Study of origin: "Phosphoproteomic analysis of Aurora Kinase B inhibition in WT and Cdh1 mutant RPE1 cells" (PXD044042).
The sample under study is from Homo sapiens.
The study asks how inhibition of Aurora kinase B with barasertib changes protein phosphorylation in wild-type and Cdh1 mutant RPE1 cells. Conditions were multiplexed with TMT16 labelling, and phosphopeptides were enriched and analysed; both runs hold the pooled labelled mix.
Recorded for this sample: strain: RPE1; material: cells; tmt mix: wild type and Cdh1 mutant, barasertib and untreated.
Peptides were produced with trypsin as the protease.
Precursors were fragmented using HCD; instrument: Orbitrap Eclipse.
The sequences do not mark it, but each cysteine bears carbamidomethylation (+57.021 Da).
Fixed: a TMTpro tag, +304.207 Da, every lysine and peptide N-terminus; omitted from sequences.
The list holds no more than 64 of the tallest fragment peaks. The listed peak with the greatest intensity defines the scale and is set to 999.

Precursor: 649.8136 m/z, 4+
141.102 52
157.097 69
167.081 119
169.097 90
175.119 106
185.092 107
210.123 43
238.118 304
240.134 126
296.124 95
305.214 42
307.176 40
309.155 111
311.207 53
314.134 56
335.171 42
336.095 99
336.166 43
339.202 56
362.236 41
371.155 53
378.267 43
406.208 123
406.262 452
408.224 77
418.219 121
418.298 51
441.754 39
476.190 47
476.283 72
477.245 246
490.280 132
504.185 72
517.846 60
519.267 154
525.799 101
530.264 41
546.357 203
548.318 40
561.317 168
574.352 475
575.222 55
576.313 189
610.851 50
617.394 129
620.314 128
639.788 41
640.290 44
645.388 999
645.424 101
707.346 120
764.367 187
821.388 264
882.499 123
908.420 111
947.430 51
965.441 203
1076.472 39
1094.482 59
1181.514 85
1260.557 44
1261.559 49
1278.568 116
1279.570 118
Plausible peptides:
* TPAAPAS(ph)PAAVPSEGSGGSTTGWR, probability 0.99
Modifications: phosphorylation on S7 | Molecular formula: C102[13C]7H172N29[15N]2O40P | Monoisotopic mass: 2595.2291 Da | Error: -1.5 ppm | Bond coverage: 15 of 23 | Source protein: Major centromere autoantigen B (CENPB, P07199) | Neutral mass: 2595.225 Da | Order not fixed by the main ion series: P2-A3, P5-V11, G22-W23
Annotated peaks:
141.102 52 internal-PA-CO
157.097 69 internal-PS-CO
167.081 119 internal-PS-H2O
169.097 90 internal-PA
175.119 106 y(1)
185.092 107 internal-PS
210.123 43 ?
238.118 304 ?
240.134 126 internal-PAA
296.124 95 internal-PSE-H2O
305.214 42 cleaved tag
307.176 40 ?
309.155 111 ?
311.207 53 ?
314.134 56 internal-PSE
335.171 42 ?
336.095 99 internal-PAS(ph)
336.166 43 ?
339.202 56 internal-PAAV
362.236 41 ?
371.155 53 internal-PSEG
378.267 43 a(1)
406.208 123 ?
406.262 452 b(1)
408.224 77 internal-PAAPA
418.219 121 y(3)
418.298 51 ?
441.754 39 ?
476.190 47 ?
476.283 72 ?
477.245 246 ?
490.280 132 ?
504.185 72 internal-PAS(ph)PA
517.846 60 ?
519.267 154 y(4)
525.799 101 ?
530.264 41 ?
546.357 203 a(3)
548.318 40 ?
561.317 168 ?
574.352 475 b(3)
575.222 55 internal-PAAPAS(ph)
576.313 189 ?
610.851 50 ?
617.394 129 a(4)
620.314 128 y(5)
639.788 41 y(13)(2+)
640.290 44 y(13)(2+) M+1
645.388 999 b(4)
645.424 101 ?
707.346 120 y(6)
764.367 187 y(7)
821.388 264 y(8)
882.499 123 b(7)-H3PO4
908.420 111 y(9)
947.430 51 y(10)-H2O
965.441 203 y(10)
1076.472 39 y(11)-H2O
1094.482 59 y(11)
1181.514 85 y(12)
1260.557 44 y(13)-H2O
1261.559 49 y(13)-H2O M+1
1278.568 116 y(13)
1279.570 118 y(13) M+1